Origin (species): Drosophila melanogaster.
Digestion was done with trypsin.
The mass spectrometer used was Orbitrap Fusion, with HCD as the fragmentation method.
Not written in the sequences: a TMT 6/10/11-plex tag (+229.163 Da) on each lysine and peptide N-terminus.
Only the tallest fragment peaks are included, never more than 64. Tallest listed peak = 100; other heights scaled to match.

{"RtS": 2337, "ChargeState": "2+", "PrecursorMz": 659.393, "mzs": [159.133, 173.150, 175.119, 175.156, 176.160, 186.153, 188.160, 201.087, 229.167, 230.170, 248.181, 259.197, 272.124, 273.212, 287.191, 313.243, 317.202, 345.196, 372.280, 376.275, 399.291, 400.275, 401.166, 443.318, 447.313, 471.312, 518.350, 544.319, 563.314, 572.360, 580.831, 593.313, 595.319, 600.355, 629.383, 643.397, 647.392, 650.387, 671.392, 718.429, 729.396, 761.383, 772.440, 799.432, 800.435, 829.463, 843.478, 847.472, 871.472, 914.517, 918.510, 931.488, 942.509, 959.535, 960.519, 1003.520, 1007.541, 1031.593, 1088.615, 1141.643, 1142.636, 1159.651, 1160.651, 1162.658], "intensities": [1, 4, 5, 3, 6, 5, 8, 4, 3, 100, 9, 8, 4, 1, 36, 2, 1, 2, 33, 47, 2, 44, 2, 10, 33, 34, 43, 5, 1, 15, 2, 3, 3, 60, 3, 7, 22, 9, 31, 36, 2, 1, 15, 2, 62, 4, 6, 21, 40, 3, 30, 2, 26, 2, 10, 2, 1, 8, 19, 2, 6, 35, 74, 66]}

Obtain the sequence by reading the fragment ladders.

Neutral mass 1316.771 Da (precursor m/z 659.393, 2+).

y ions in order from the C-terminus, measured from water plus a proton (19.018):
y1 376.275: +357.257 = K(+229.16)
y2 447.313: +71.038 = A
y3 518.350: +71.037 = A
y4 647.392: +129.042 = E
y5 718.429: +71.037 = A
y6 847.472: +129.043 = E
y7 918.510: +71.038 = A
y8 1031.593: +113.083 = L/I
Going from the last y ion to the whole peptide (MH+): 286.19 = G with the terminal +229.16

b ions: N-terminus first, starting mass one proton (1.007):
b1 287.191: +286.184 = G with the terminal +229.16
b2 400.275: +113.084 = L/I
b3 471.312: +71.037 = A
b4 600.355: +129.043 = E
b5 671.392: +71.037 = A
b6 800.435: +129.043 = E
b7 871.472: +71.037 = A
b8 942.509: +71.037 = A
Last b ion to whole peptide (MH+, less water): 357.26 = K(+229.16)

Record: peptide GLAEAEAAK, matched; mass 1316.771 Da, calculated. Telling L from I takes more than these masses.

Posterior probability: 99%
Ions assigned:
376.275  y1 +K
447.313  y2 +A
518.350  y3 +A
647.392  y4 +E
718.429  y5 +A
847.472  y6 +E
918.510  y7 +A
1031.593  y8 +L
287.191  b1 +G
400.275  b2 +L
471.312  b3 +A
600.355  b4 +E
671.392  b5 +A
800.435  b6 +E
871.472  b7 +A
942.509  b8 +A
629.383  y4-H2O
829.463  y6-H2O
259.197  a1
372.280  a2
443.318  a3
572.360  a4
643.397  a5
772.440  a6
843.478  a7
914.517  a8
650.387  precursor-H2O++
201.087  int. AE
272.124  int. AEA
401.166  int. AEAE
230.170  whole tag